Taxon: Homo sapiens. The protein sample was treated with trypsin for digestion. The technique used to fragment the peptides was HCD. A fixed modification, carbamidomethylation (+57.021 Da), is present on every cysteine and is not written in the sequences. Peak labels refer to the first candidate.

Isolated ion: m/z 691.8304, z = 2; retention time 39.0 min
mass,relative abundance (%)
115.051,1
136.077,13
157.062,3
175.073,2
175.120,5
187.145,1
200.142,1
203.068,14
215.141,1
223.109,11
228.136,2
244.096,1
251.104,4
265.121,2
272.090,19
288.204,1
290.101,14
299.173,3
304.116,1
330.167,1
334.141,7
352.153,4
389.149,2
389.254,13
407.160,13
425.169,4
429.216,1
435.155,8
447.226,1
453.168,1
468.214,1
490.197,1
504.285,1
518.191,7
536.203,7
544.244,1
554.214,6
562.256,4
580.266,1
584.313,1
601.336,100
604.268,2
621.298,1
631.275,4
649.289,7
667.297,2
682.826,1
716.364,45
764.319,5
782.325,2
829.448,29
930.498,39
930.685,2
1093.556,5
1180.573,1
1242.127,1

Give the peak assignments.
175.120 y1, 288.204 y2, 389.254 y3, 504.285 y4, 601.336 y5, 716.364 y6, 829.448 y7, 930.498 y8, 1093.556 y9, 203.068 b2, 290.101 b3, 453.168 b4, 554.214 b5, 667.297 b6, 782.325 b7, 584.313 y5-NH3, 272.090 b3-H2O, 435.155 b4-H2O, 536.203 b5-H2O, 649.289 b6-H2O, 764.319 b7-H2O, 175.073 a2, 425.169 a4, 682.826 prec-H2O 2+, 187.145 int. TL-CO, 215.141 int. TL, 223.109 int. SY-CO, 251.104 int. SY, 265.121 int. YT, 330.167 int. TLD, 334.141 int. SYT-H2O, 352.153 int. SYT, 136.077 immonium Y

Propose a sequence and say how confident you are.
SDSYTLDPDTLR
Est. probability: 0.99

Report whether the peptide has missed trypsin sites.
Zero.

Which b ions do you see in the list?
b2, b3, b4, b5, b6 and b7.